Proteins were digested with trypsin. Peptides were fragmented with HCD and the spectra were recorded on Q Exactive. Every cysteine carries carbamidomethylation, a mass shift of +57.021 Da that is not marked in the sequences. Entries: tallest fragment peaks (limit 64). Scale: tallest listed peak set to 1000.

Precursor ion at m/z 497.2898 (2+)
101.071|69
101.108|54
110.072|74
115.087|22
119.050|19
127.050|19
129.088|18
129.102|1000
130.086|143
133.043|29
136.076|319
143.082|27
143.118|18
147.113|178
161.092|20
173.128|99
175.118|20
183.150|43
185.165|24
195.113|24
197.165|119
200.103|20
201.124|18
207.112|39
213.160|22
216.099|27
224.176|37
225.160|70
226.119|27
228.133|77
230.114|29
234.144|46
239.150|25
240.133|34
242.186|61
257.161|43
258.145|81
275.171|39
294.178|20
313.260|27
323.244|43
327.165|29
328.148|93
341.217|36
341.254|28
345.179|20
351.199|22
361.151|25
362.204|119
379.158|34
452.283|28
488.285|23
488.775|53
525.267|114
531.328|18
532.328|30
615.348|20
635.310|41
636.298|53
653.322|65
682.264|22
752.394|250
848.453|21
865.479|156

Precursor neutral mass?
The value is 992.565 Da, the product of (m/z − 1.00728) and 2.

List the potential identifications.
KLVQYSQK - 0.99

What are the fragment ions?
immonium Q	101.071
a1	101.108
y1-H2O	129.102
y1-NH3	130.086
immonium Y	136.076
y1	147.113
internal LV-CO	185.165
internal LV	213.160
internal SQ	216.099
b2-H2O	224.176
b2-NH3	225.160
internal VQ	228.133
b2	242.186
y2-H2O	257.161
y2-NH3	258.145
y2	275.171
a3	313.260
b3-H2O	323.244
y5++	327.165
internal LVQ	341.217
b3	341.254
y3-NH3	345.179
b6-H2O++	351.199
internal QYS-H2O	361.151
y3	362.204
internal QYS	379.158
b4-NH3	452.283
parent-H2O++	488.285
parent-NH3++	488.775
y4	525.267
b5-NH3	615.348
y5-H2O	635.310
y5-NH3	636.298
y5	653.322
y6	752.394
y7-NH3	848.453
y7	865.479

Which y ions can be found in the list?
y1, y2, y3, y4, y5, y6 and y7.

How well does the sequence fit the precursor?
The computed m/z is 497.2900; the error is therefore -0.4 ppm.